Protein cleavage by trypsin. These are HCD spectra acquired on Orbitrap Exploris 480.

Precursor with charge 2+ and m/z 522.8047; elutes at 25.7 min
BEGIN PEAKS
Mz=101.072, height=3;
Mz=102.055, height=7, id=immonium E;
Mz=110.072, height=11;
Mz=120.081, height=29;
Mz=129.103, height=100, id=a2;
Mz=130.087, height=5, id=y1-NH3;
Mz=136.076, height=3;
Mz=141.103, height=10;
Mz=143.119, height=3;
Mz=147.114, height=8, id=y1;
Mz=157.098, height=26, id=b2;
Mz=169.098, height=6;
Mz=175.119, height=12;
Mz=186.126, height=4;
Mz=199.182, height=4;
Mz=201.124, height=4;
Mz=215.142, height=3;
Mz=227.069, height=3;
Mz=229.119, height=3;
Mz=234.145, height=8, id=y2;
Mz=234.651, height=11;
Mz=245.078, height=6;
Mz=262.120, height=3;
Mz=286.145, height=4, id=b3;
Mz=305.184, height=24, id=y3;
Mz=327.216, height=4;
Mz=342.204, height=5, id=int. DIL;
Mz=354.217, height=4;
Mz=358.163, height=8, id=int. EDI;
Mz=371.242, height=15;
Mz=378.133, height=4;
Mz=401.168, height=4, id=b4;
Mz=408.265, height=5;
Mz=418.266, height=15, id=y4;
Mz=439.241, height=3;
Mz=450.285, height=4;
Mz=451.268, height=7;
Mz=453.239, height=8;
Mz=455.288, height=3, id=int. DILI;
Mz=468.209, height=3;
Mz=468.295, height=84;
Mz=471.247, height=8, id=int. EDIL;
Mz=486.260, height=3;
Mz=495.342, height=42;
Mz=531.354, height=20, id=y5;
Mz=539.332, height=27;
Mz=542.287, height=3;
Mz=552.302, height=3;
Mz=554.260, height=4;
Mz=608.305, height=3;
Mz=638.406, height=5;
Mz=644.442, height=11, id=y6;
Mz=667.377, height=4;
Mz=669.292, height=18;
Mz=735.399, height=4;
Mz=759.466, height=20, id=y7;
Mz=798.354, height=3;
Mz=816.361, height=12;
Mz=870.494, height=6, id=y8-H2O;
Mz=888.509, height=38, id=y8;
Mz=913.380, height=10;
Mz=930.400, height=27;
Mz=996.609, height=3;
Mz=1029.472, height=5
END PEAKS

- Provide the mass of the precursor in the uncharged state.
  1043.595 Da, which is the difference m/z − 1.00728 multiplied by 2.

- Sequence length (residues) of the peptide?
  Number of residues: 10.

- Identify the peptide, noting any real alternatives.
  GVEDILIASK
How sure: 99%
Likely co-fragmented peptide: KYFDDFNVAPPVR (3+, m/z 523.27): y1 = 175.12, y3 = 371.24, y4 = 468.30, y5 = 539.33, y6 = 638.41, b5 = 669.29, b6 = 816.36, b7 = 930.40, b8 = 1029.47